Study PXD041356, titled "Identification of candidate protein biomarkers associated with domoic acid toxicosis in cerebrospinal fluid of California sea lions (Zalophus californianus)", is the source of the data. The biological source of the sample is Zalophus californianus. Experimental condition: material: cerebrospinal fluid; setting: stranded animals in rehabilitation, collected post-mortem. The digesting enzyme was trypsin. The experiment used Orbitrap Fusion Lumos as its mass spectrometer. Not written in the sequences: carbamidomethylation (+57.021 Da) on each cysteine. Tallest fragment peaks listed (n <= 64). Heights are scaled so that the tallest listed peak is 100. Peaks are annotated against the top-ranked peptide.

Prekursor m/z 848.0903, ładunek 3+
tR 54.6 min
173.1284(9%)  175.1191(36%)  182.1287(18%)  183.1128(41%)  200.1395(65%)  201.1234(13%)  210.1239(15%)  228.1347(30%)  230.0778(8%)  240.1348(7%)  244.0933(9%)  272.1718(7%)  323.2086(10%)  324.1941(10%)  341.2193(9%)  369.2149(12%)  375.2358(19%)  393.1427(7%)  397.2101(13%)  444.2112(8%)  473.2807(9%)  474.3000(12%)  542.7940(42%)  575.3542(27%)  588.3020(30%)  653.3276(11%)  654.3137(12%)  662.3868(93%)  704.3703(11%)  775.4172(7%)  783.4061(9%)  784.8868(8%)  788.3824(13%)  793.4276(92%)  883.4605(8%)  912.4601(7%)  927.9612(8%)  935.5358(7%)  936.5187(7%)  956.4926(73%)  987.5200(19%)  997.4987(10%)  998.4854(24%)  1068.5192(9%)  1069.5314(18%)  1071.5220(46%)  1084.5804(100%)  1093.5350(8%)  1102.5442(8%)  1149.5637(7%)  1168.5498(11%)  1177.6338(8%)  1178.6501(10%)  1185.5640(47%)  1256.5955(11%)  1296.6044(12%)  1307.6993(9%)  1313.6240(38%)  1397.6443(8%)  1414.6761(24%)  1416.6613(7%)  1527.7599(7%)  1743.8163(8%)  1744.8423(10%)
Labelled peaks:
mz,ion
173.1284,int. LS-CO
175.1191,y1
183.1128,int. LS-H2O
200.1395,a2
201.1234,int. LS
210.1239,b2-H2O
228.1347,b2
230.0778,int. ND
244.0933,int. NE
323.2086,b3-H2O
324.1941,b3-NH3
341.2193,b3
375.2358,y3
393.1427,int. NDY
397.2101,y7^2+
444.2112,int. LSNE
474.3000,y4
575.3542,y5
653.3276,b6-H2O
654.3137,b6-NH3
662.3868,y6
775.4172,y7-H2O
784.8868,b15-H2O^2+
793.4276,y7
883.4605,b8-NH3
927.9612,y17-NH3^2+
956.4926,y8
997.4987,b9-H2O
998.4854,b9-NH3
1071.5220,y9
1149.5637,y21-NH3^2+
1168.5498,y10-NH3
1185.5640,y10
1256.5955,y11
1296.6044,y12-NH3
1313.6240,y12
1397.6443,y13-NH3
1414.6761,y13
1527.7599,y14
1743.8163,y16
First choice: QVLSNEKTDLTGANDYMSTVTVR - 99%
Modifications: none
Elemental formula: C106H176N30O40S
Calculated monoisotopic mass: 2541.2381 Da
Precursor mass error: +4.3 ppm
Explained intensity: 70%
Bond coverage: 16 of 22
Protein match: Complement C3 (C3, A0A6J2C6Z1)
Observed mass: 2541.249 Da
Order not fixed by the main ion series: Q1-V2, S4-K7, T8-D9, T21-V22